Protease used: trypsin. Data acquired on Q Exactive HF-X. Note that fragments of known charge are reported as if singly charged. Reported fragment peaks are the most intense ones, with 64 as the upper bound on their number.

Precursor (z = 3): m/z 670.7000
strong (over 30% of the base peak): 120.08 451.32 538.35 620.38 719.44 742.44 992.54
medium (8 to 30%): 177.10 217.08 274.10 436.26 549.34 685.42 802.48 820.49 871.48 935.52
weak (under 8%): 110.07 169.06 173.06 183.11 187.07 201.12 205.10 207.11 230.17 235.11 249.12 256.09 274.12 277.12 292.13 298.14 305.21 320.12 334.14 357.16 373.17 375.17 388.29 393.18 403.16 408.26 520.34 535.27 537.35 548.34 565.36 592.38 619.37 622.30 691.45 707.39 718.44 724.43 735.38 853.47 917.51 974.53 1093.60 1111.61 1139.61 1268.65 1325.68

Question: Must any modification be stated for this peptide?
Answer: Reportable modification: yes; a TMTpro tag on the N-terminus and a TMTpro tag on K13.

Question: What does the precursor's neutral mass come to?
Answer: Mass (neutral) 2009.078 Da, computed as (m/z − 1.00728) × 3.

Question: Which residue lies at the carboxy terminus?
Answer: Residue: lysine (K).

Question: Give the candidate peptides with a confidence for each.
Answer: {"[TMTpro]-MLAVTDGFEGFSK[TMTpro]": 0.99}

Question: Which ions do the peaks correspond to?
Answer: 120.08 = imm. F, 169.06 = int EG-H2O, 173.06 = int DG, 177.10 = int GF-CO, 183.11 = int VT-H2O, 187.07 = int EG, 201.12 = int VT, 205.10 = int GF, 207.11 = int FS-CO, 217.08 = int TD, 235.11 = int FS, 249.12 = int FE-CO, 256.09 = int TDG-H2O, 274.10 = int TDG, 274.12 = int GFS-H2O, 277.12 = int FE, 292.13 = int GFS, 305.21 = cleaved tag, 320.12 = int DGF, 334.14 = int GFE, 373.17 = int VTDG, 408.26 = a1, 436.26 = b1, 451.32 = y1, 520.34 = y2-H2O, 538.35 = y2, 549.34 = b2, 592.38 = a3, 620.38 = b3, 685.42 = y3, 691.45 = a4, 719.44 = b4, 724.43 = y4-H2O, 742.44 = y4, 802.48 = b5-H2O, 820.49 = b5, 853.47 = y5-H2O, 871.48 = y5, 917.51 = b6-H2O, 935.52 = b6, 974.53 = b7-H2O, 992.54 = b7, 1111.61 = a8, 1139.61 = b8, 1268.65 = b9, 1325.68 = b10

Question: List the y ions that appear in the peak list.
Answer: y1, y2, y3, y4 and y5.

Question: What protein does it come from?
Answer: ATP-dependent 6-phosphofructokinase (PFKP, A0A9F2PLJ8), residues 433 to 445.

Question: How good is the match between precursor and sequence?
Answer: Error in ppm: -0.4 (calculated m/z 670.7002).